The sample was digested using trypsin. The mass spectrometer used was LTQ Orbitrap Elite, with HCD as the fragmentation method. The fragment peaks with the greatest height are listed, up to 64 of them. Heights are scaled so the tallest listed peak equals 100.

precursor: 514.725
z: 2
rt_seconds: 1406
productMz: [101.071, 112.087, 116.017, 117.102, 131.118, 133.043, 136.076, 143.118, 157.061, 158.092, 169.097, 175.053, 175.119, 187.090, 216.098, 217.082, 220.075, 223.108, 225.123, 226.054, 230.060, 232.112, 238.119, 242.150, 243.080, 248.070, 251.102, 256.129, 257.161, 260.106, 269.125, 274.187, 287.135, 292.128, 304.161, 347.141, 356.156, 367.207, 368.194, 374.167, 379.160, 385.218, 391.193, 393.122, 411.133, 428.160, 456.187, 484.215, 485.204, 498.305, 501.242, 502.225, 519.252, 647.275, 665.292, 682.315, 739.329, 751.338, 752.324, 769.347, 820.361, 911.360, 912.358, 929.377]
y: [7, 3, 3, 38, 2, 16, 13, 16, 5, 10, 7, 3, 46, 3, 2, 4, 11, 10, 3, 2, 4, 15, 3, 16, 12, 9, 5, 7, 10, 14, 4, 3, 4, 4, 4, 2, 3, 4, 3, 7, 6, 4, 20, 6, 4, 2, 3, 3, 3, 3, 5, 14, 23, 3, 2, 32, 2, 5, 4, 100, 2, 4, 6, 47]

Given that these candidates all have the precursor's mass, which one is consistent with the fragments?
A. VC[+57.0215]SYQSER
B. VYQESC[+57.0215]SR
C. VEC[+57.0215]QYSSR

Chosen: A (VC[+57.0215]SYQSER).

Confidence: almost certain
Ions assigned:
| m/z | ion |
|---|---|
| 101.071 | imm Q |
| 112.087 | imm R-NH3 |
| 133.043 | imm C(cam) |
| 136.076 | imm Y |
| 158.092 | y1-NH3 |
| 175.119 | y1 |
| 216.098 | internal QS |
| 217.082 | internal SE |
| 220.075 | internal C[+57.0215]S-CO |
| 223.108 | internal SY-CO |
| 230.060 | internal C[+57.0215]S-H2O |
| 232.112 | a2 |
| 248.070 | internal C[+57.0215]S |
| 251.102 | internal SY |
| 260.106 | b2 |
| 287.135 | y2-NH3 |
| 292.128 | internal YQ |
| 304.161 | y2 |
| 347.141 | b3 |
| 374.167 | y3-NH3 |
| 379.160 | internal SYQ |
| 391.193 | y3 |
| 393.122 | internal C[+57.0215]SY-H2O |
| 411.133 | internal C[+57.0215]SY |
| 456.187 | y7-H2O++ |
| 501.242 | y4-H2O |
| 502.225 | y4-NH3 |
| 519.252 | y4 |
| 665.292 | y5-NH3 |
| 682.315 | y5 |
| 751.338 | y6-H2O |
| 752.324 | y6-NH3 |
| 769.347 | y6 |
| 911.360 | y7-H2O |
| 912.358 | y7-NH3 |
| 929.377 | y7 |